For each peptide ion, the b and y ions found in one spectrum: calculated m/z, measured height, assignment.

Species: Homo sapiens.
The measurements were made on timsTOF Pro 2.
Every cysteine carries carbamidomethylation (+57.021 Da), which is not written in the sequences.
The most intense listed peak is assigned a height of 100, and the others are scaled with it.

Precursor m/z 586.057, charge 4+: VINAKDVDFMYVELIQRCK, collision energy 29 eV
523.2948 ... 96 y8^2 / 591.3032 ... 76 y4 / 604.8264 ... 84 y9^2 / 641.3617 ... 50 b6 / 670.3467 ... 76 y10^2 / 704.3872 ... 54 y5
801.3943 ... 85 y12^2 / 817.4713 ... 41 y6 / 855.4570 ... 85 b8 / 875.9578 ... 100 b15^2 / 908.4420 ... 90 y14^2 / 946.5139 ... 54 y7
1002.5255 ... 15 b9 / 1045.5823 ... 75 y8 / 1133.5659 ... 60 b10

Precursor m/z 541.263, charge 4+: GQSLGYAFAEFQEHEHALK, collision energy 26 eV
569.7856 ... 35 y9^2 / 597.3355 ... 37 y5 / 634.3069 ... 38 y10^2 / 669.8255 ... 100 y11^2 / 778.8782 ... 39 y13^2 / 824.3937 ... 33 b8
863.4370 ... 28 y7 / 991.4955 ... 27 y8

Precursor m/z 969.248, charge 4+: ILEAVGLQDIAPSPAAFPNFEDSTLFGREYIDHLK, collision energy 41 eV
313.1870 ... 67 y5^2 / 356.2180 ... 40 b3 / 427.2551 ... 94 b4 / 526.3235 ... 78 b5 / 696.4291 ... 60 b7 / 911.9521 ... 62 y15^2
939.5146 ... 50 b9 / 1052.5986 ... 53 b10 / 1091.0342 ... 100 y18^2 / 1123.6357 ... 33 b11 / 1164.5684 ... 76 y19^2 / 1200.0869 ... 47 y20^2
1284.1318 ... 43 y22^2 / 1376.1743 ... 45 y24^2 / 1411.6929 ... 48 y25^2 / 1693.9159 ... 29 b17

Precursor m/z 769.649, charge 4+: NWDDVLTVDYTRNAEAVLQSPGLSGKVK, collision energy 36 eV
301.1295 ... 69 b2 / 436.7636 ... 16 y9^2 / 518.3297 ... 49 y5 / 531.1834 ... 51 b4 / 557.3350 ... 75 y11^2 / 630.2518 ... 59 b5
688.4352 ... 61 y7 / 743.3359 ... 53 b6 / 785.4880 ... 67 y8 / 799.4490 ... 56 y16^2 / 872.5200 ... 6 y9 / 928.0234 ... 66 y18^2
932.4290 ... 55 b16^2 / 943.4520 ... 54 b8 / 1000.5786 ... 40 y10 / 1009.5551 ... 66 y19^2 / 1067.0686 ... 100 y20^2 / 1102.5345 ... 78 b19^2
1113.6626 ... 44 y11 / 1167.1266 ... 60 y22^2 / 1212.7311 ... 51 y12 / 1223.6687 ... 52 y23^2